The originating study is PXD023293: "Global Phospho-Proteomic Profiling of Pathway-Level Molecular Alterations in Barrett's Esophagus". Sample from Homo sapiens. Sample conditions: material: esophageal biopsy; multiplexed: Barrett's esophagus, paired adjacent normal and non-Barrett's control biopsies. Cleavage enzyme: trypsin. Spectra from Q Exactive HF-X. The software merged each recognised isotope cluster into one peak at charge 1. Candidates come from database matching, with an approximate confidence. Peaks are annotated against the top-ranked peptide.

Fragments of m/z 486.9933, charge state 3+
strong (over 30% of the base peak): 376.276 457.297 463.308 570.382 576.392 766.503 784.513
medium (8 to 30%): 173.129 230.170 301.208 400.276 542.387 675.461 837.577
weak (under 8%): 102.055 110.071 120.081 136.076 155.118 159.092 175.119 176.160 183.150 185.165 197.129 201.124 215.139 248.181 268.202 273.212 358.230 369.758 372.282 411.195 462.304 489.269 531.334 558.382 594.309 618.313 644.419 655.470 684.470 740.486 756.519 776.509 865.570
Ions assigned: 173.129 -> internal TV-CO | 197.129 -> internal LT-H2O | 201.124 -> internal TV | 215.139 -> internal LT | 230.170 -> tag ion | 273.212 -> a1 | 301.208 -> b1 | 372.282 -> a2 | 376.276 -> y1 | 400.276 -> b2 | 457.297 -> b3 | 463.308 -> y2 | 542.387 -> a4 | 558.382 -> y3-H2O | 570.382 -> b4 | 576.392 -> y3 | 675.461 -> y4 | 756.519 -> a6 | 766.503 -> b6-H2O | 776.509 -> y5 | 784.513 -> b6 | 865.570 -> b7-H2O
Call: [TMT6plex]-AVGLLTVISK[TMT6plex]
Estimated confidence: 99%
Alternatives: -
Modifications: a TMT 6/10/11-plex tag on the N-terminus and a TMT 6/10/11-plex tag on K10
Molecular formula: C62[13C]8H125N13[15N]2O17
Explained intensity: 89%
Cleavages seen: 9 of 9
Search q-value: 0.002
Precursor neutral mass: 1457.958 Da
Order not fixed by the main ion series: none